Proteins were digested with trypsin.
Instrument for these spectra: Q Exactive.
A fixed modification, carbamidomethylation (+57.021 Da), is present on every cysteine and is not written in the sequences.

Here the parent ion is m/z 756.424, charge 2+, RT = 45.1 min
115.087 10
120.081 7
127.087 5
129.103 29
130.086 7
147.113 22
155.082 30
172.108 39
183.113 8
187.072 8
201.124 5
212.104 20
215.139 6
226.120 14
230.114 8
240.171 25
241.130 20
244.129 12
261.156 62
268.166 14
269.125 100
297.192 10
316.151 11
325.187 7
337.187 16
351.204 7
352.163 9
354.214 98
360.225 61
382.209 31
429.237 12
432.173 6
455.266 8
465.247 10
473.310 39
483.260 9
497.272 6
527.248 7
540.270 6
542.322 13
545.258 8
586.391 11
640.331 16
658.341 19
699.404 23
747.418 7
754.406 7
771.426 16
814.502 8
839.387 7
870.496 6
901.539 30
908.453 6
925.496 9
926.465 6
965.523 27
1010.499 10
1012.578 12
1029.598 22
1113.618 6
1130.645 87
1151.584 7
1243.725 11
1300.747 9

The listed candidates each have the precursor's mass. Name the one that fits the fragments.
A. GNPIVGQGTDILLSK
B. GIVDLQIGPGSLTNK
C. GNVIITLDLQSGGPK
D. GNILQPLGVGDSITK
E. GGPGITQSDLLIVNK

Answer: E
In terms of matched b and y ions, the counts are 5 for A, 2 for B, 1 for C, 2 for D and 17 for E.

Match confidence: 99%
Annotation: 269.125 -> b4+, 354.214 -> a5+, 1130.645 -> y10+, 261.156 -> y2+, 360.225 -> y3+, 473.310 -> y4+, 382.209 -> b5+, 901.539 -> y8+, 155.082 -> internal GP, 129.103 -> y1-H2O+, 699.404 -> y13++, 1029.598 -> y9+, 147.113 -> y1+, 212.104 -> b3+, 241.130 -> a4+, 268.166 -> internal PGI, 244.129 -> y2-NH3+, 429.237 -> internal SDLL, 1012.578 -> y9-NH3+, 316.151 -> internal SDL, 586.391 -> y5+, 1243.725 -> y11+, 465.247 -> b6-H2O+, 1300.747 -> y12+, 483.260 -> b6+, 230.114 -> internal TQ, 814.502 -> y7+, 455.266 -> a6+, 325.187 -> internal GPGI, 130.086 -> y1-NH3+, 747.418 -> p-H2O++, 215.139 -> internal IT, 908.453 -> b10-H2O+, 926.465 -> b10+, 1113.618 -> y10-NH3+, 432.173 -> internal TQSD, 497.272 -> internal PGITQ, 127.087 -> internal GP-CO